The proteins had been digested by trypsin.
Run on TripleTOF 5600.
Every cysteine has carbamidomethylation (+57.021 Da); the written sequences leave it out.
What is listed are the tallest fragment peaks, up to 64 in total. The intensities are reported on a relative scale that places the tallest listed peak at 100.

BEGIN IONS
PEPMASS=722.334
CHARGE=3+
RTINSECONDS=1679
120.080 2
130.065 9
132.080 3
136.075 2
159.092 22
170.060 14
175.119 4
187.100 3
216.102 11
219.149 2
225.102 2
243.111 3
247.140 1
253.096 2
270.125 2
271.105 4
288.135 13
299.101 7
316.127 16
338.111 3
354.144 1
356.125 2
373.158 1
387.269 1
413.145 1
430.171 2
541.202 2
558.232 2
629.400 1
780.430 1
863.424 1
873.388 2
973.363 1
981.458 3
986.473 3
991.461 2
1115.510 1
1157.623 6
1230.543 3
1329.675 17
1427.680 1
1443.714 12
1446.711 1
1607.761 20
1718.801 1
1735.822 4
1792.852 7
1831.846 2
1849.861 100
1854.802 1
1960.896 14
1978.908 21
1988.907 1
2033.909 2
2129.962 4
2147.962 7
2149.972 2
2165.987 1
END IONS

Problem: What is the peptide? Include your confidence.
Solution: WEGGQYDGDENERLEVLR 99%

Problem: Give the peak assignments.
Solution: {"y1": 175.12, "y3": 387.27, "y5": 629.40, "y9": 1157.62, "y11": 1329.68, "y13": 1607.76, "y14": 1735.82, "y15": 1792.85, "y16": 1849.86, "y17": 1978.91, "b2": 316.13, "b4": 430.17, "b5": 558.23, "y12-17": 1427.68, "y14-17": 1718.80, "y16-18": 1831.85, "y17-18": 1960.90, "y17-17(2+)": 981.46, "b5-17": 541.20, "a2": 288.14, "int GGQ": 243.11, "immonium Y": 136.08, "immonium W": 159.09}

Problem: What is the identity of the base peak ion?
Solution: What appears at m/z 1849.861 is y16, namely the last 16 residues (GGQYDGDENERLEVLR), charge 1+.